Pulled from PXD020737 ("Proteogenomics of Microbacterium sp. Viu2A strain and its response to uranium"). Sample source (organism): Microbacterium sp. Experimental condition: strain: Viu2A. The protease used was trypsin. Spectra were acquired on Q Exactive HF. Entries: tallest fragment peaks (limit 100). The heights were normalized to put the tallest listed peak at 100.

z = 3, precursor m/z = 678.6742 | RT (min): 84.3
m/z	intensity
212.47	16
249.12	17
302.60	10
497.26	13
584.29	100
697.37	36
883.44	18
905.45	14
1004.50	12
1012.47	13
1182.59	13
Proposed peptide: EFDLHPLAVEDALSGHQR
Posterior probability: 90%
Alternative assignments: n/a
Intensity explained: 90%
Bond coverage: 6 of 17
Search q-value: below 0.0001
Protein: Magnesium and cobalt transport protein CorA (NMQ05_00795, A0ACD4B5Y4)
Peak assignments:
497.26,y4
584.29,y5
697.37,y6
883.44,y8
1012.47,y9
1182.59,y11
905.45,b8-H2O
1004.50,b9-H2O
249.12,a2